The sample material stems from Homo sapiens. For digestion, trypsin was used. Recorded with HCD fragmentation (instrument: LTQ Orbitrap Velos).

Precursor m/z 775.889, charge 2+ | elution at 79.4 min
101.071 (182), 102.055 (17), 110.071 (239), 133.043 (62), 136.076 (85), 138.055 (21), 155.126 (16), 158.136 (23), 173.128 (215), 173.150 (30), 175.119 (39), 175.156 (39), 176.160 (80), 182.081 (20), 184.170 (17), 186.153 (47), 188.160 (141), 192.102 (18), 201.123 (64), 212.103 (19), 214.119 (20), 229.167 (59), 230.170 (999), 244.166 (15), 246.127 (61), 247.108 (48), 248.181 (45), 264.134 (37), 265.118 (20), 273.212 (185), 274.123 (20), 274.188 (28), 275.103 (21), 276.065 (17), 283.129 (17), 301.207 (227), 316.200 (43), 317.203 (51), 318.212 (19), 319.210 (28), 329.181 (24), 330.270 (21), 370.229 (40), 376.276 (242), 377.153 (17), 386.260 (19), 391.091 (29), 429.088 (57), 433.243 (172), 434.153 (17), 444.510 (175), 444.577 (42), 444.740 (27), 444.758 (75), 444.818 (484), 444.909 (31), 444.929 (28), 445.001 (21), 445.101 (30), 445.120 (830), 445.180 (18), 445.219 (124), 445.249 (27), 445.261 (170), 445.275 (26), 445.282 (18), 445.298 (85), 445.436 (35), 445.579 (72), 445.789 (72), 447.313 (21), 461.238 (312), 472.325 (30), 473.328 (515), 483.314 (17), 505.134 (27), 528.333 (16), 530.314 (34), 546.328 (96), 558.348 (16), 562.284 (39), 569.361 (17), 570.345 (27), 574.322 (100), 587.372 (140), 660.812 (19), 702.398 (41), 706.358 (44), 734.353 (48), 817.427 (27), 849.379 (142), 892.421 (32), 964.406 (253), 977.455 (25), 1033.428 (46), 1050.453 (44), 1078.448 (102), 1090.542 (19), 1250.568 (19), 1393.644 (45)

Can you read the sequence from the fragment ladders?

The neutral mass of the precursor (m/z 775.889, 2+) is 1549.763 Da.

y series | from C-terminus | start H2O + H+ (19.018):
y1 376.276: +357.258 = K(+229.16)
y2 473.328: +97.052 = P
y3 587.372: +114.044 = N
y4 702.398: +115.026 = D
y5 817.427: +115.029 = D
y6 977.455: +160.028 = C(+57.02)
y7 1090.542: +113.087 = L/I
y8 1250.568: +160.026 = C(+57.02)
Spacing between the final y ion and MH+: 300.20 = A with the terminal +229.16

b series (read from the N-terminus; start 1.007, a proton):
b1 301.207: +300.200 = A with the terminal +229.16
b2 461.238: +160.031 = C(+57.02)
b3 574.322: +113.084 = L/I
b4 734.353: +160.031 = C(+57.02)
b5 849.379: +115.026 = D
b6 964.406: +115.027 = D
b7 1078.448: +114.042 = N
Between the last b ion and the whole peptide (MH+ - H2O): 454.31 = a gap that may be K(+229.16) + P (this step gives no order)

Sequence matched: [TMT6plex]-AC[Carbamidomethyl]LC[Carbamidomethyl]DDNPK[TMT6plex] (theoretical mass 1549.763 Da). These steps cannot tell L from I.

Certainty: 99%
Peaks accounted for:
  133.043 imm. C(cam)
  230.170 cleaved tag
  273.212 a1+
  301.207 b1+
  376.276 y1+
  391.091 int(C[Carbamidomethyl]DD)
  433.243 a2+
  434.153 int(C[Carbamidomethyl]LC[Carbamidomethyl])
  461.238 b2+
  473.328 y2+
  505.134 int(C[Carbamidomethyl]DDN)
  546.328 a3+
  569.361 y3-H2O+
  570.345 y3-NH3+
  574.322 b3+
  587.372 y3+
  702.398 y4+
  706.358 a4+
  734.353 b4+
  817.427 y5+
  849.379 b5+
  964.406 b6+
  977.455 y6+
  1050.453 a7+
  1078.448 b7+
  1090.542 y7+
  1250.568 y8+